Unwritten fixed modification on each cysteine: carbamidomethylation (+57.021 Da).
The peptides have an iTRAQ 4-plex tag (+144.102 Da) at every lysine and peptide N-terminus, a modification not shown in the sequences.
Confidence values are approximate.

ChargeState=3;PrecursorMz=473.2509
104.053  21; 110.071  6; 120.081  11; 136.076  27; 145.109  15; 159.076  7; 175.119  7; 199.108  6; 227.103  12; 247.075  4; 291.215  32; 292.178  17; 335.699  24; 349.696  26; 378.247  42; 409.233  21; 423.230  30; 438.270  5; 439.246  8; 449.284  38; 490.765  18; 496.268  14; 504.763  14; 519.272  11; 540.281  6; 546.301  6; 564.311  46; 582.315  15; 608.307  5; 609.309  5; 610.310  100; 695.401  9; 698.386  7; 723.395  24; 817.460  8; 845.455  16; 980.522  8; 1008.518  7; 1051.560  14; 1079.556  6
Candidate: FFGNLMDASK, firm
Modified residues: only the fixed ones | Molecular formula: C59[13C]6H100N14[15N]2O17S | Precursor mass error: -0.4 ppm | Share of listed intensity explained: 58% | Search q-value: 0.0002 | Organism: Mus musculus | Neutral mass: 1416.731 Da | Order not shown by the fragments: none
Ions assigned:
m/z 104.053: imm M
m/z 120.081: imm F
m/z 145.109: whole tag
m/z 159.076: int(AS)
m/z 247.075: int(MD)
m/z 291.215: y1
m/z 292.178: b1
m/z 378.247: y2
m/z 439.246: b2
m/z 449.284: y3
m/z 496.268: b3
m/z 546.301: y4-H2O
m/z 564.311: y4
m/z 582.315: a4
m/z 610.310: b4
m/z 695.401: a5
m/z 723.395: b5

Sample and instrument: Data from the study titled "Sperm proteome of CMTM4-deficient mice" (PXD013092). Biological source: Mus musculus. Sample details: material: sperm; itraq mix: Cmtm4 knockout and wild type. Protease: trypsin. Acquired on Q Exactive.